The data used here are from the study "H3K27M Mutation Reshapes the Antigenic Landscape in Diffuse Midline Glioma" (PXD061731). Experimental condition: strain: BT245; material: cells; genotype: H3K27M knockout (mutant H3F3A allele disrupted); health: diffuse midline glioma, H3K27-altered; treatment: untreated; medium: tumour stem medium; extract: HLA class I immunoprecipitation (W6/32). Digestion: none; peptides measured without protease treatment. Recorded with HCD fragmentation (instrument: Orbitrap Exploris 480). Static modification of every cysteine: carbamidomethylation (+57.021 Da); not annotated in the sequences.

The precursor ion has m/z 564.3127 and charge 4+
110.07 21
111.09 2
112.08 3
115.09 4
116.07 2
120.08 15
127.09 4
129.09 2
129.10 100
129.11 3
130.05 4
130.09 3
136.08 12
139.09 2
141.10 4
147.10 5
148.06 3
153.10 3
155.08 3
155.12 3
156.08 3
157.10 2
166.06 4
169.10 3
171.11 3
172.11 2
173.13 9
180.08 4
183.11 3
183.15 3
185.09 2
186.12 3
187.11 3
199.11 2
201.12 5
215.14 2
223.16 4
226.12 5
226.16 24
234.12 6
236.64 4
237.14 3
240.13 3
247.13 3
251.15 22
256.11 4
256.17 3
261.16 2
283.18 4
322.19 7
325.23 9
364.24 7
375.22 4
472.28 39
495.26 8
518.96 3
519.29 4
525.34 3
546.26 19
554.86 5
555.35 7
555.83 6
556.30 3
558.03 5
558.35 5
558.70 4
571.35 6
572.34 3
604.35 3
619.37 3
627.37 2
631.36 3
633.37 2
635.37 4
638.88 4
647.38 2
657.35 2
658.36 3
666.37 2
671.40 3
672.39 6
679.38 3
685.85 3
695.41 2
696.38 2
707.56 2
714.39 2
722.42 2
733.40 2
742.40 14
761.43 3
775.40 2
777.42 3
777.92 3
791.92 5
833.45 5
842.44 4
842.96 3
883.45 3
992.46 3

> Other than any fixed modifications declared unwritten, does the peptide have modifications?
No, there is none to report.

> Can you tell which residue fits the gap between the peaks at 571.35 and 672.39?
Peak-to-peak difference 101.04; matches threonine (T), residue mass 101.05.

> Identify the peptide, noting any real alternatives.
LHLKGPKMKGDYDVTVPKVE
Match probability: 0.99

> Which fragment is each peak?
110.07: immonium H | 130.05: y(1)-H2O | 136.08: immonium Y | 148.06: y(1) | 223.16: a(2) | 236.64: y(4)^2+ | 247.13: y(2) | 251.15: b(2) | 283.18: internal KGP | 325.23: internal VPK | 364.24: b(3) | 375.22: y(3) | 472.28: y(4) | 495.26: b(13)^3+ | 571.35: y(5) | 672.39: y(6) | 714.39: y(19)^3+ | 733.40: b(13)-H2O^2+ | 742.40: b(13)^2+ | 791.92: b(14)^2+ | 833.45: b(15)-H2O^2+ | 842.44: b(15)^2+

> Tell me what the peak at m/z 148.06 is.
The peak at m/z 148.06 belongs to y(1), i.e. the last residue (E), charge 1+.

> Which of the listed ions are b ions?
b2, b3, b13, b14 and b15.